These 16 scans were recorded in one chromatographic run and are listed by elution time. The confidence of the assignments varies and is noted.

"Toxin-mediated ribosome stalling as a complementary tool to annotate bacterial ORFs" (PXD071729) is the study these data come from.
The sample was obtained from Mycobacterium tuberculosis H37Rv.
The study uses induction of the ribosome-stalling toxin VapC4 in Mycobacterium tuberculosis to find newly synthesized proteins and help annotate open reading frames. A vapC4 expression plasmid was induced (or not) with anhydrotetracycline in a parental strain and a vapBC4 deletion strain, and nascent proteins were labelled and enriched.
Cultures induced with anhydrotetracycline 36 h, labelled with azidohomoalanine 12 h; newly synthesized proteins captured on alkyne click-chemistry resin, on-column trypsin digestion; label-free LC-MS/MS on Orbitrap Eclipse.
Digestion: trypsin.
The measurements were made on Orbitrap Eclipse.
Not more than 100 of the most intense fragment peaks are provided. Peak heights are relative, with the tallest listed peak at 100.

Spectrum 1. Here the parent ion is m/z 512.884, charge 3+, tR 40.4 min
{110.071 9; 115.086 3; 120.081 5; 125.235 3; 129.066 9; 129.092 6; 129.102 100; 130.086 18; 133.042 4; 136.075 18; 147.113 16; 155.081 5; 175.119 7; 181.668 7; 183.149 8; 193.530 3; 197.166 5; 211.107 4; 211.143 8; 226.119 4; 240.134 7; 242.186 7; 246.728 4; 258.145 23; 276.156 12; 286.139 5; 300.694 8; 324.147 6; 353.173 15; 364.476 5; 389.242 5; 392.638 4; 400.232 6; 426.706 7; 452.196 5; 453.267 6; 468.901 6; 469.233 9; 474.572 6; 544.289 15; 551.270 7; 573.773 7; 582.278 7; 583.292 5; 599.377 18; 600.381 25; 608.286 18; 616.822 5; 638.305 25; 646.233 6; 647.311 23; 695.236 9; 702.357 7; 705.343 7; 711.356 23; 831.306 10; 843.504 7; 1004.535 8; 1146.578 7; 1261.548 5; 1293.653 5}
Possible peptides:
- WHDGDYGPGSAM(ox)AR as its M+1 isotope [75%]
- another sequence or form [25%]
Fragment matches: y1 175.12, y5 551.27, y6 608.29, y7 705.34, y7 2+ 353.17, b2 324.15, b7 831.31, y4-CH4SO 400.23, y6-CH4SO 544.29, H immonium 110.07, Y immonium 136.08

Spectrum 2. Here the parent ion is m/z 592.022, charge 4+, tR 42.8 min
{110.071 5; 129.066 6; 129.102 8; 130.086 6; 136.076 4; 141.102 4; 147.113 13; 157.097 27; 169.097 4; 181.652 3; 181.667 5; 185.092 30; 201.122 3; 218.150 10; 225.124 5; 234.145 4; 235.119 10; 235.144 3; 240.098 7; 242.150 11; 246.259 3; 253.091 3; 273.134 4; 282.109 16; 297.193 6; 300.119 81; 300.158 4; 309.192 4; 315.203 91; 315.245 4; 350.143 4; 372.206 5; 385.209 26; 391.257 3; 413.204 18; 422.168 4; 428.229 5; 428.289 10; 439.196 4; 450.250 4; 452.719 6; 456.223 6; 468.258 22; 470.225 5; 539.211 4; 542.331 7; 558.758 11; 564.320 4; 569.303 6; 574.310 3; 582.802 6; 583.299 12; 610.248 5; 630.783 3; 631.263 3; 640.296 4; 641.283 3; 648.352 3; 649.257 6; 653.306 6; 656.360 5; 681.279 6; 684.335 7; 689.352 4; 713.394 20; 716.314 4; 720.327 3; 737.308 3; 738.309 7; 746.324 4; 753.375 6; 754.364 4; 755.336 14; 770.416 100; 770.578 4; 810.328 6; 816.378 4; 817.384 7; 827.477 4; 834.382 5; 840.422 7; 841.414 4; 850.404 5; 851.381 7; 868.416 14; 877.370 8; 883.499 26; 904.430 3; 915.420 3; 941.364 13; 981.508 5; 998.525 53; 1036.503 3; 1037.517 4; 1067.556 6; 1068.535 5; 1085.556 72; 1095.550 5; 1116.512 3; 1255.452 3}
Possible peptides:
- EQIYHYVGNGSPDSPHDPHSK as its M+1 isotope [90%]
Explained intensity: 12%; From protein: Aconitate hydratase A (acn, O53166)
Fragment matches: y1 147.11, y2 234.15, y4 468.26, y7 817.38, y7 3+ 273.13, y8 904.43, y8 2+ 452.72, y10 1116.51, y10 2+ 558.76, y12 2+ 630.78, y14 2+ 716.31, b6 834.38, y1-H2O 129.10, y1-NH3 130.09, y4-H2O 450.25, b2-H2O 240.10, b5-H2O 653.31, b6-H2O 816.38, b7-H2O 915.42, H immonium 110.07, Y immonium 136.08

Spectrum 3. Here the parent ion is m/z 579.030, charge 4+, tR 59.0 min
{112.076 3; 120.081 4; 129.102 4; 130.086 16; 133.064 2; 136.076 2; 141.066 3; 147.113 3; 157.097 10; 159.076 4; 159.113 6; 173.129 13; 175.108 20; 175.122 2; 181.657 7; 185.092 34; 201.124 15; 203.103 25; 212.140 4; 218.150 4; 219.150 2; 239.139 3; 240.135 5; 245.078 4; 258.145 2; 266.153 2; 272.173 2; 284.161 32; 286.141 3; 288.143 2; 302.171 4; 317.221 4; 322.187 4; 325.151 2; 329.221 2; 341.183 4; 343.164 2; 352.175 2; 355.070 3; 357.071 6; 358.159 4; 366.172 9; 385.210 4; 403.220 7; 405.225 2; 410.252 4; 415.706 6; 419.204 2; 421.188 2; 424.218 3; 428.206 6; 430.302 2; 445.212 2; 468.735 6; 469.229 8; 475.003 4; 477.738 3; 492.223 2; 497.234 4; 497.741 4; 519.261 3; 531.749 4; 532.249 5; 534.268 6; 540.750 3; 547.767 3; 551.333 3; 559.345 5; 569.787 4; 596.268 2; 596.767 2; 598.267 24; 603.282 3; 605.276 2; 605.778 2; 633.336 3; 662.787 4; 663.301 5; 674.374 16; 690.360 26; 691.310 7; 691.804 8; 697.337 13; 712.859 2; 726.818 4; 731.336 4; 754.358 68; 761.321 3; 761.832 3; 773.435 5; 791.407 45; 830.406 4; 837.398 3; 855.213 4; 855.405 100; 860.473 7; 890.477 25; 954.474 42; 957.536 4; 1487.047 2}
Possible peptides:
- DRHGHQVYSEDGASVDELVAK as its M+1 isotope [99%]
Explained intensity: 33%; From protein: CinA-like protein (cinA, P9WPE3)
Fragment matches: y1 147.11, y2 218.15, y3 317.22, y3 2+ 159.11, y4 430.30, y5 559.35, y6 674.37, y7 773.44, y8 860.47, y16 2+ 855.41, b5 603.28, b6 731.34, b6 2+ 366.17, b7 830.41, b7 2+ 415.71, b8 2+ 497.23, b9 2+ 540.75, b10 2+ 605.28, b11 2+ 662.79, b12 2+ 691.31, b13 2+ 726.82, y1-H2O 129.10, y1-NH3 130.09, y2-NH3 201.12, b9-H2O 2+ 531.75, b10-H2O 2+ 596.27, b10-NH3 2+ 596.77, b14-H2O 2+ 761.32, b14-NH3 2+ 761.83, internal ASV-H2O 240.14, internal ASV 258.15, internal DEL 358.16, Y immonium 136.08, b8 2+ isotope 497.74, b9-H2O 2+ isotope 532.25, b10 2+ isotope 605.78

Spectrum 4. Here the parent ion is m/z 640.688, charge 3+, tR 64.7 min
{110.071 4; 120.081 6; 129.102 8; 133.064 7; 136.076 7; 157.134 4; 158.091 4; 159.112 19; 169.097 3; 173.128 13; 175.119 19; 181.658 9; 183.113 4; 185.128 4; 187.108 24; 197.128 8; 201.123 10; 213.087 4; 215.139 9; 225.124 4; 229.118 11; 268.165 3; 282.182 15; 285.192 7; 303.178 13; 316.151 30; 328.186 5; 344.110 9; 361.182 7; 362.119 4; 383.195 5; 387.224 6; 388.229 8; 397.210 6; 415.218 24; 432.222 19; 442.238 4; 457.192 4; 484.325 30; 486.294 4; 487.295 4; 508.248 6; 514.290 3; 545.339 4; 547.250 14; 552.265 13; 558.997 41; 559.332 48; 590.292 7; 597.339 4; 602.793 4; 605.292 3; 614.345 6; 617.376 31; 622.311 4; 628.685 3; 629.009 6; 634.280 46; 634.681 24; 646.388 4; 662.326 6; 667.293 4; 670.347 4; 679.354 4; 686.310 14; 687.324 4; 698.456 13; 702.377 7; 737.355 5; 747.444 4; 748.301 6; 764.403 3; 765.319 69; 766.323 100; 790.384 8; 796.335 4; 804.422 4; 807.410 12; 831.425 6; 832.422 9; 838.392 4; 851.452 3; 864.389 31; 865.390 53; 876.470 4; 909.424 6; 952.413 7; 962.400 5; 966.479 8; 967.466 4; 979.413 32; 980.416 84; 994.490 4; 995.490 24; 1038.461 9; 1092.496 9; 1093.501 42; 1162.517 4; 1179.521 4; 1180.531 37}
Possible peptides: unidentified

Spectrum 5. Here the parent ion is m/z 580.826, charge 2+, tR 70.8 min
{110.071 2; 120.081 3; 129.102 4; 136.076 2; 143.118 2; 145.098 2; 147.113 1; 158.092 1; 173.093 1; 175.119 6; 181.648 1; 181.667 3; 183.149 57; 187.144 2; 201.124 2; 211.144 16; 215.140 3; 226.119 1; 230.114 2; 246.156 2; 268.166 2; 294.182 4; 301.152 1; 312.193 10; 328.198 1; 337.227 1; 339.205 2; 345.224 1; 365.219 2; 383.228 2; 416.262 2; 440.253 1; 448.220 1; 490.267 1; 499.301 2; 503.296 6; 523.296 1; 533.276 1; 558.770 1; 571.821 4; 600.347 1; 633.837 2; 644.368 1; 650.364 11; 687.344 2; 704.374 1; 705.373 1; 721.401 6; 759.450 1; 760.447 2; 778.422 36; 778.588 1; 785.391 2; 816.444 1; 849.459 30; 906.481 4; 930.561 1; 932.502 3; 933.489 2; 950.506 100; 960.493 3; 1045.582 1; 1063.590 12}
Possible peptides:
- PITAGAFSAVAR [99%]
Explained intensity: 86%; From protein: Phosphoserine phosphatase SerB2 (serB2, O53289)
Fragment matches: y1 175.12, y2 246.16, y3 345.22, y4 416.26, y5 503.30, y6 650.36, y7 721.40, y8 778.42, y9 849.46, y10 950.51, y11 1063.59, b2 211.14, b3 312.19, b4 383.23, b5 440.25, y1-NH3 158.09, y3-NH3 328.20, y7-NH3 704.37, y10-H2O 932.50, y10-NH3 933.49, y11-H2O 1045.58, y11-H2O 2+ 523.30, b3-H2O 294.18, b4-H2O 365.22, a2 183.15, precursor-H2O 2+ 571.82, internal TA-CO 145.10, internal TA 173.09, internal IT-CO 187.14, internal IT 215.14, internal TAG 230.11, internal TAGA 301.15, F immonium 120.08

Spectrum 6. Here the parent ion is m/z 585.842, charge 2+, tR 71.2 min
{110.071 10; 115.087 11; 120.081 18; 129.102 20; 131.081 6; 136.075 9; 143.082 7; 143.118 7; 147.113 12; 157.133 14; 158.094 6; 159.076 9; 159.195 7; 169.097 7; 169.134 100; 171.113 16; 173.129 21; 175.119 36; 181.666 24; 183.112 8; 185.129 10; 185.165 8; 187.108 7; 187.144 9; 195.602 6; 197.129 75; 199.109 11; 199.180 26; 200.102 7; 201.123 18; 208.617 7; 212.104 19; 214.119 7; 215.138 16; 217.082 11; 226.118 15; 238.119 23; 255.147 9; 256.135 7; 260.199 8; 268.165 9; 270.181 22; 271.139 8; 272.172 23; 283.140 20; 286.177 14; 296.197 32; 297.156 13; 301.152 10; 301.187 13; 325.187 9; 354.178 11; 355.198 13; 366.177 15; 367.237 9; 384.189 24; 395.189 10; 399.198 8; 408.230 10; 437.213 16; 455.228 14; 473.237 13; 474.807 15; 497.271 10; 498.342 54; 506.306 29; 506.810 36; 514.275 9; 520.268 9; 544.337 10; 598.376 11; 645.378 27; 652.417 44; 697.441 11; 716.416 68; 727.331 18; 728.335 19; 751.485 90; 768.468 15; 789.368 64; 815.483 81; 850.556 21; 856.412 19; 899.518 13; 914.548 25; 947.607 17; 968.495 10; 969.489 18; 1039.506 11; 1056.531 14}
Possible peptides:
- GTPVVAM(ox)PLLR as its M+1 isotope [99%]
Explained intensity: 38%; From protein: Possible dehydrogenase (Rv3726, O69693)
Fragment matches: y1 175.12, y4 498.34, y5 645.38, y6 716.42, y7 815.48, y8 914.55, y9 2+ 506.31, b2 159.08, b4 355.20, y1-NH3 158.09, y6-CH4SO 652.42, y7-CH4SO 751.49, y8-CH4SO 850.56, y9-CH4SO 947.61, b3-H2O 238.12, a2 131.08, internal VVA 270.18, internal PVV 296.20, internal PVVA 367.24, y9 2+ isotope 506.81

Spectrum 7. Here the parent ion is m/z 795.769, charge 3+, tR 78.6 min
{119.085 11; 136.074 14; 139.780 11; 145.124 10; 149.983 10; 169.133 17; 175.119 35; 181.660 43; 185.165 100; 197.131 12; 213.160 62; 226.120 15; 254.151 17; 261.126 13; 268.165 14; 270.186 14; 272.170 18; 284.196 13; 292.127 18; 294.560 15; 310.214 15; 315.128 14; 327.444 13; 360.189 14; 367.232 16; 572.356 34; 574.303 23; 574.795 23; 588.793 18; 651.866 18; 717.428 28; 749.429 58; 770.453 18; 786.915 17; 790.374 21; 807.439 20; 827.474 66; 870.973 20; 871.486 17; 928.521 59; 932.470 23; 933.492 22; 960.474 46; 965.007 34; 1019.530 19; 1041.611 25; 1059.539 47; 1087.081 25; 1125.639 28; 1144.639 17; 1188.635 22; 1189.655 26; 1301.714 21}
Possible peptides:
- IVATATSGADPVIM(ox)LTGPTPATRK as its M+1 isotope [99%]
Explained intensity: 45%; From protein: Putative acyltransferase Rv0859 (fadA, O53871)
Fragment matches: y5 572.36, y7 770.45, y8 827.47, y9 928.52, y10 1041.61, y11 1188.64, y12 1301.71, y14 2+ 749.43, y17 2+ 870.97, y19 2+ 965.01, b2 213.16, b3 284.20, y14-CH4SO 2+ 717.43, b4-H2O 367.23, a2 185.17, internal IM(ox) 261.13, internal PVI 310.21

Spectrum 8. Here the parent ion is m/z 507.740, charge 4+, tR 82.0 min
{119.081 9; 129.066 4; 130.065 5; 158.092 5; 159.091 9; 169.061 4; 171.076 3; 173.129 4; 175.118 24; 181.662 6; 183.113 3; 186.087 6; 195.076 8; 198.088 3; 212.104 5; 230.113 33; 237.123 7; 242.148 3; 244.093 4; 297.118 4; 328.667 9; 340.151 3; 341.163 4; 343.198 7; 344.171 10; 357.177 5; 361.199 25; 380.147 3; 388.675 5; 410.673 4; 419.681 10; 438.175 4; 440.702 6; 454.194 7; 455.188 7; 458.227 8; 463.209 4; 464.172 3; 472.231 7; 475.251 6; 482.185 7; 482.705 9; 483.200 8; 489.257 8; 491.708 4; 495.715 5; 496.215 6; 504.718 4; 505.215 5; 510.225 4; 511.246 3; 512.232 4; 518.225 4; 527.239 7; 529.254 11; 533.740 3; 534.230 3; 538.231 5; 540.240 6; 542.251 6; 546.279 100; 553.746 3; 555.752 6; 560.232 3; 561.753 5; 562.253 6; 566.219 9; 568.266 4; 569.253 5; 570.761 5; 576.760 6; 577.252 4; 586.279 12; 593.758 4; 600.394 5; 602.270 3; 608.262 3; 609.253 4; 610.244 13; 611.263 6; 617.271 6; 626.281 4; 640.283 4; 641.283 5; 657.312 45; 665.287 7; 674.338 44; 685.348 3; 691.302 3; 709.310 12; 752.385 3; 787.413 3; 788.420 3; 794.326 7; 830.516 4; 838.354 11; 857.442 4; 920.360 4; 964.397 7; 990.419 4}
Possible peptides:
- TQIDQVESTAGSLQGQWR with an aluminium ion in place of three protons (+23.958 Da); the site is not settled [90%]
From protein: ESAT-6-like protein EsxB (esxB, P9WNK5)
Fragment matches: y1 175.12, y2 361.20, y3 489.26, y4 546.28, y5 674.34, b2 230.11, b3 343.20, b4 482.19, b5 610.24, b6 709.31, b7 838.35, y1-NH3 158.09, y2-NH3 344.17, y3-NH3 472.23, y4-NH3 529.25, y5-NH3 657.31, b2-H2O 212.10, b4-H2O 464.17, b6-H2O 691.30, internal AG 129.07, internal QG 186.09, internal QI 242.15, internal QVE 357.18, W immonium 159.09

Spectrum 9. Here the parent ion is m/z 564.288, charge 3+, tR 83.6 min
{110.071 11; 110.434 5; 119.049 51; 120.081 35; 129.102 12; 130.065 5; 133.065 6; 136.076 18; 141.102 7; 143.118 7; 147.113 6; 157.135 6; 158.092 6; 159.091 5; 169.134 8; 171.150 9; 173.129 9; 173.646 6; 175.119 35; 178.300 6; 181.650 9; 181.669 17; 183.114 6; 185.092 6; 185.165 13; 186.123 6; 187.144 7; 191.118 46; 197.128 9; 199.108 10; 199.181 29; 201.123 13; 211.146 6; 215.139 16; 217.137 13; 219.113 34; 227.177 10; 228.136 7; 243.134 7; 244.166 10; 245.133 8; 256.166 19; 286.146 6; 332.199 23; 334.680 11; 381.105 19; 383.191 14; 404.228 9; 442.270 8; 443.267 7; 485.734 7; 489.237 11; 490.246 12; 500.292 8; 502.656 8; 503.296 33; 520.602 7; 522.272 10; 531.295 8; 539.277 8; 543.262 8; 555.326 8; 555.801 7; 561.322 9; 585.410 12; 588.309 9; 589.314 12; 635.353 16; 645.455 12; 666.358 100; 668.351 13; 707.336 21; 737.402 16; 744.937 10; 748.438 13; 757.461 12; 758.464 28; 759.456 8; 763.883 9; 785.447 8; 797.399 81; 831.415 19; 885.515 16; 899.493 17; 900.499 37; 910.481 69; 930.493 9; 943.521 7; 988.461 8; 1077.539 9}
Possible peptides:
- MPEGVVFVYHVQER as its M+1 isotope [85%]
- another sequence or form [15%]
Explained intensity: 14%; From protein: Nitrate reductase alpha subunit (narG, P9WJQ3)
Fragment matches: y1 175.12, y4 531.30, y5 668.35, y5 2+ 334.68, y6 831.42, y7 930.49, y8 1077.54, y8 2+ 539.28, y1-NH3 158.09, y2-H2O 286.15, H immonium 110.07, F immonium 120.08, Y immonium 136.08

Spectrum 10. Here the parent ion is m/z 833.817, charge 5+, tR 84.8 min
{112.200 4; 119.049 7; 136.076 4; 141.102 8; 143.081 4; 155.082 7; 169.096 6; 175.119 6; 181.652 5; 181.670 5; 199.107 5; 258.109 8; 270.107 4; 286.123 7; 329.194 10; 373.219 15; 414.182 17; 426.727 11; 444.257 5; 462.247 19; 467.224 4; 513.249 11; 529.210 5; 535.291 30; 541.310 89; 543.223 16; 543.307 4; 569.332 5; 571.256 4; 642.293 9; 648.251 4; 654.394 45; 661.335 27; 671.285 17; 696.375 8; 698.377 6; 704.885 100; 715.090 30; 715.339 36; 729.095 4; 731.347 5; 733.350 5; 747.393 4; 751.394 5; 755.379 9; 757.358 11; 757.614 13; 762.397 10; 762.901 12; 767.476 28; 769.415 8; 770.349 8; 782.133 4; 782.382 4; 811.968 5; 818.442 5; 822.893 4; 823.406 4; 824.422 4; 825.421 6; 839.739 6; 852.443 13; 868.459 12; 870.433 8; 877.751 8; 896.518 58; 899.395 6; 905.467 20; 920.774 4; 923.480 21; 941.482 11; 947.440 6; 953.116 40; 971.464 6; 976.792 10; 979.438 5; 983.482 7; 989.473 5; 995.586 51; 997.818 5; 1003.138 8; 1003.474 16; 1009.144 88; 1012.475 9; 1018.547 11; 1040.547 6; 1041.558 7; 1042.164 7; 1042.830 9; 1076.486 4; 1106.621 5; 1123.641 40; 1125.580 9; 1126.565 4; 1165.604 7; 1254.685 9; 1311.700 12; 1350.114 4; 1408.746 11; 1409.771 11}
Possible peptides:
- TPVSLAEATAVVPAPENGFNTRPAEAHDHDGAVVEREPGR as its M+1 isotope [85%]
- another sequence or form [15%]
Explained intensity: 25%; From protein: Ribosome hibernation promotion factor (hpf, O05886)
Fragment matches: y1 175.12, y3 329.19, y10 2+ 535.29, y12 2+ 661.34, y15 2+ 822.89, y18 2+ 971.46, y23 3+ 839.74, y24 3+ 877.75, y25 3+ 920.77, y26 3+ 953.12, y27 3+ 976.79, y28 3+ 1009.14, y29 3+ 1042.16, b2 199.11, b6 569.33, b7 698.38, b8 769.42, b10 941.48, b11 1040.55, y7-NH3 825.42, b8-H2O 751.39, b9-H2O 852.44, b10-H2O 923.48, b11 isotope 1041.56

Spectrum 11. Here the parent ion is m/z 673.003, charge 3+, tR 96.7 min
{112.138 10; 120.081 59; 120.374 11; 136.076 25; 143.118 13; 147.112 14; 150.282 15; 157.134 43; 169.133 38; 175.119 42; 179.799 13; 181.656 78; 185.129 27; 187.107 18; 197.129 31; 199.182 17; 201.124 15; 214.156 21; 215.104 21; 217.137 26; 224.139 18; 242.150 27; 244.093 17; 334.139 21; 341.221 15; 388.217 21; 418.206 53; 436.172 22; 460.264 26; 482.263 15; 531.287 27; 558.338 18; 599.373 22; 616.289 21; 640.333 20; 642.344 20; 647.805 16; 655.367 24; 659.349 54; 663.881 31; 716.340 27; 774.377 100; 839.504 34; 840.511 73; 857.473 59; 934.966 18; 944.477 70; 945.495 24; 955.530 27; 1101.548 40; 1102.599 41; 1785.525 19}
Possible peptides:
- AITDTLGDVDAGLDQIENR as its M+1 isotope [90%]
Explained intensity: 30%; From protein: RNA polymerase sigma factor SigF (sigF, P9WGI3)
Fragment matches: y1 175.12, y3 418.21, y4 531.29, y5 659.35, y6 774.38, y8 944.48, b2 185.13, a2 157.13, internal AGL 242.15, internal DAG 244.09

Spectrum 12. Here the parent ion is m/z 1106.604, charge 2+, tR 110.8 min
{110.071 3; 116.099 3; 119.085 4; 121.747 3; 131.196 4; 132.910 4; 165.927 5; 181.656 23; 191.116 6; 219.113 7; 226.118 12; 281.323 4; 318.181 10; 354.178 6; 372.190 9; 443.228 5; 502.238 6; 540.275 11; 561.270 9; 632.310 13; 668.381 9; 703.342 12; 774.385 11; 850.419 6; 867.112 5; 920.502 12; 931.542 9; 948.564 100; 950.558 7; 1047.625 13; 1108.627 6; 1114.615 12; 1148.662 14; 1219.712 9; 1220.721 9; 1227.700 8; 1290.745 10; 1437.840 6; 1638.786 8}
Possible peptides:
- AAAAAFEAAFAATVPPPLIAANR as its M+1 isotope [90%]
Explained intensity: 53%; From protein: PPE family protein PPE26 (PPE26, Q79FK6)
Fragment matches: y9 948.56, y10 1047.63, y11 1148.66, y12 1219.71, y13 1290.75, y14 1437.84, b7 632.31, b8 703.34, b9 774.39, y9-NH3 931.54, internal AF-CO 191.12, internal AF 219.11, y12 isotope 1220.72

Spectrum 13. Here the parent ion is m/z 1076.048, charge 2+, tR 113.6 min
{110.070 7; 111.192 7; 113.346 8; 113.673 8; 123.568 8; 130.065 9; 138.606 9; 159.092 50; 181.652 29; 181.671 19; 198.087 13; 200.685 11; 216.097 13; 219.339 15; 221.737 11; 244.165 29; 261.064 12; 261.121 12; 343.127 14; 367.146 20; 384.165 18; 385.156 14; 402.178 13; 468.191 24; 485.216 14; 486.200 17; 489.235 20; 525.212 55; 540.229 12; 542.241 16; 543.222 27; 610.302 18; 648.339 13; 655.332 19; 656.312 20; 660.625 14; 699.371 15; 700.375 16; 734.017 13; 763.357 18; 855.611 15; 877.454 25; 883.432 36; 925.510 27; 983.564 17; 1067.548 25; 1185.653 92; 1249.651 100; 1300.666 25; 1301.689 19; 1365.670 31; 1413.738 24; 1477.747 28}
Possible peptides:
- QSWTGILDPYLLDM(ox)IGSPK as its M+1 isotope [90%]
Explained intensity: 52%; From protein: Probable N-acetyltransferase Rv2775 (Rv2775, O33317)
Fragment matches: y2 244.17, y6 648.34, y7 763.36, y11 1249.65, y13 1477.75, b2 216.10, b3 402.18, y7-CH4SO 699.37, y11-CH4SO 1185.65, b2-H2O 198.09, b3-H2O 384.17, b3-NH3 385.16, b4-H2O 485.22, b4-NH3 486.20, b5-H2O 542.24, b5-NH3 543.22, b6-NH3 656.31, b8-H2O 883.43, internal PY 261.12, internal LDPY 489.24, W immonium 159.09, y7-CH4SO isotope 700.38

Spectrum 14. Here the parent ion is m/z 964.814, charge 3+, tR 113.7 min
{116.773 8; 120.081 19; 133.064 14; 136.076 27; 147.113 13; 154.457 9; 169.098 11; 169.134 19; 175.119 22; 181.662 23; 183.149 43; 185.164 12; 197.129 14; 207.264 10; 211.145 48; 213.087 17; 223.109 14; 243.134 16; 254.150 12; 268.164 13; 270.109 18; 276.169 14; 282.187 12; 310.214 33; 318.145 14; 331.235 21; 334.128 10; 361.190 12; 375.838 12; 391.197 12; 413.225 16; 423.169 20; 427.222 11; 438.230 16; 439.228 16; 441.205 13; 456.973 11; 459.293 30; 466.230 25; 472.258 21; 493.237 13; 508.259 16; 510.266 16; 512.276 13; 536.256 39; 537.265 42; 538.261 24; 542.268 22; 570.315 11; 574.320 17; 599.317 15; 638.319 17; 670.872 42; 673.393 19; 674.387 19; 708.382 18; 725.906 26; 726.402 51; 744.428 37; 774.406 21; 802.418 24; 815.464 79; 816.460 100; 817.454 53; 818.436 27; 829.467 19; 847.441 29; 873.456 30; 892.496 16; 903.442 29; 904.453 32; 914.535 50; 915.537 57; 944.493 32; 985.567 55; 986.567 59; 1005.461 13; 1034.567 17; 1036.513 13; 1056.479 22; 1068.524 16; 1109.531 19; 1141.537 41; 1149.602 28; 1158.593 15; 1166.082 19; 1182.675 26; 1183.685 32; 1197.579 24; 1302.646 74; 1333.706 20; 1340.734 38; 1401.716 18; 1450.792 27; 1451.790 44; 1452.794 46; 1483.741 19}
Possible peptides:
- STPLVLGIGDNEM(ox)FVGSDVAAFIEHTR as its M+1 isotope [75%]
- STPLVLGIGDN(deam)EM(ox)FVGSDVAAFIEHTR [10%]
The 1 Da shift has two readings: isotope or deamidation.
From protein: Glutamine--fructose-6-phosphate aminotransferase [isomerizing] (glmS, P9WN49)
Fragment matches (top candidate): y1 175.12, y2 276.17, y3 413.23, y4 542.27, y6 802.42, y7 873.46, y8 944.49, y10 1158.59, y12 1302.65, y13 1401.72, y22 2+ 1197.58, y5-NH3 638.32, F immonium 120.08

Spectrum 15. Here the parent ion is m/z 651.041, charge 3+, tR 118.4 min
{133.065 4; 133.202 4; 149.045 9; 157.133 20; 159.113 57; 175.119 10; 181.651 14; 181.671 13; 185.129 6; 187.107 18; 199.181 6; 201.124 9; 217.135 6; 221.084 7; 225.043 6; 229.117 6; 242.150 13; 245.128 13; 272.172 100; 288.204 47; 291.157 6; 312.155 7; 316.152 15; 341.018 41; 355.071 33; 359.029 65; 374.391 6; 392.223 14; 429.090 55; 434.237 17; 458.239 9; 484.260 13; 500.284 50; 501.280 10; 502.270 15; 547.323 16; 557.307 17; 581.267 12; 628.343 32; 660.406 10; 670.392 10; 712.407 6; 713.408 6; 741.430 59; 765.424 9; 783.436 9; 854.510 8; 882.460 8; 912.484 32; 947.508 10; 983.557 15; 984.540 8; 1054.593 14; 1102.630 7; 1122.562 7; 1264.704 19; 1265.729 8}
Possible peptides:
- AIPFVGTPIAELIQPDLR as its M+1 isotope [99%]
Explained intensity: 28%; From protein: PE family protein PE3 (PE3, Q79G04)
Fragment matches: y1 175.12, y2 288.20, y4 500.28, y5 628.34, y6 741.43, y7 854.51, y8 983.56, y9 1054.59, b2 185.13, b8 783.44, b8-H2O 765.42, a2 157.13, internal PFVGT 502.27

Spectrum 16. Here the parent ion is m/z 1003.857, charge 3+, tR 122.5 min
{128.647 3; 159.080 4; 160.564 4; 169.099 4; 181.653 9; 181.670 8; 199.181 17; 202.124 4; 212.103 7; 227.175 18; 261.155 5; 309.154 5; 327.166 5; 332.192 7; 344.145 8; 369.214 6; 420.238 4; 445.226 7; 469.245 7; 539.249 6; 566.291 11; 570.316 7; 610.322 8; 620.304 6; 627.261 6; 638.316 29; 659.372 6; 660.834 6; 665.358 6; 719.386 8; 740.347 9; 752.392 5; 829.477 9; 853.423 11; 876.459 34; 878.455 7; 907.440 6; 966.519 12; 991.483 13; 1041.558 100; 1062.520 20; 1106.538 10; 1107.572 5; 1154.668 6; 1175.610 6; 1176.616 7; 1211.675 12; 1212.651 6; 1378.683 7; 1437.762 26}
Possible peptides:
- PASAPDVPTAAQLTSLLNSLADPNVSFANK [90%]
Explained intensity: 36%; From protein: Low molecular weight antigen MTB12 (mtb12, P9WIN7)
Fragment matches: y2 261.16, y3 332.19, y5 566.29, y6 665.36, y8 876.46, y9 991.48, y10 1062.52, y11 1175.61, b2 169.10, b4 327.17, b6 539.25, b7 638.32, b10 907.44, b12 1106.54, b4-H2O 309.15, b7-H2O 620.30, a7 610.32, internal VPTA 369.21, y11 isotope 1176.62